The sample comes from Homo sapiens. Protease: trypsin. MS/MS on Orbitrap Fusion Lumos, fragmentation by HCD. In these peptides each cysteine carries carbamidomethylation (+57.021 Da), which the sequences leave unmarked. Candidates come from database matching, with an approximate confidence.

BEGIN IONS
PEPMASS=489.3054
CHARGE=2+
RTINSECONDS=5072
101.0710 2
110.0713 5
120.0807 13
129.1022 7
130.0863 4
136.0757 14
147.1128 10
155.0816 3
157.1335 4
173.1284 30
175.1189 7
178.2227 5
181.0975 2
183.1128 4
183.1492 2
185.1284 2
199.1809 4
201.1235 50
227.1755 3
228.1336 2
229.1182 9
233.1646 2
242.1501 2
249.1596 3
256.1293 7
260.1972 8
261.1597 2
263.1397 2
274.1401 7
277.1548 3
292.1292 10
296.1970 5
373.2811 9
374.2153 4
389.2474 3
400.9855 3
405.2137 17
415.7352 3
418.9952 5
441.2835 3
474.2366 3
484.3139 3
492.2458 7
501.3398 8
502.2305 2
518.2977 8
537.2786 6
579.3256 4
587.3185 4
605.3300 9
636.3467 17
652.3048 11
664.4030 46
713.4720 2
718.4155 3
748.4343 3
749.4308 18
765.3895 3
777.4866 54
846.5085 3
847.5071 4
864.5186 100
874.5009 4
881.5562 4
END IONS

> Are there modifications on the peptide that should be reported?
None to report.

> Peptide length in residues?
8 residues in total.

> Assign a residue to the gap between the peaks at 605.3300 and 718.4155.
Between the peaks lies a gap of 113.0855, matching leucine or isoleucine (L/I), for which the residue mass is 113.0841.

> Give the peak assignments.
147.1128 = y1 | 260.1972 = y2 | 373.2811 = y3 | 501.3398 = y4 | 664.4030 = y5 | 777.4866 = y6 | 389.2474 = y6++ | 864.5186 = y7 | 201.1235 = b2 | 605.3300 = b5 | 718.4155 = b6 | 129.1022 = y1-H2O | 130.0863 = y1-NH3 | 484.3139 = y4-NH3 | 846.5085 = y7-H2O | 183.1128 = b2-H2O | 296.1970 = b3-H2O | 587.3185 = b5-H2O | 173.1284 = a2 | 199.1809 = II-CO internal | 227.1755 = II internal | 242.1501 = QI internal | 249.1596 = IY-CO internal | 277.1548 = IY internal | 292.1292 = YQ internal | 405.2137 = IYQ internal | 492.2458 = SIYQ internal | 518.2977 = IYQI internal | 101.0710 = imm(Q) | 136.0757 = imm(Y) | 847.5071 = y7-H2O isotope

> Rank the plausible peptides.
{"ISIYQIIK": "99%"}

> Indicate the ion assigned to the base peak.
The m/z 864.5186 peak is y7, meaning the last 7 residues (SIYQIIK), charge 1+.

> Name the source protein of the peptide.
Bone morphogenetic protein 5 (BMP5, P22003), residues 216 to 223.

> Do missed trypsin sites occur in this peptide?
No missed sites.

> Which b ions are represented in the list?
b2, b5 and b6.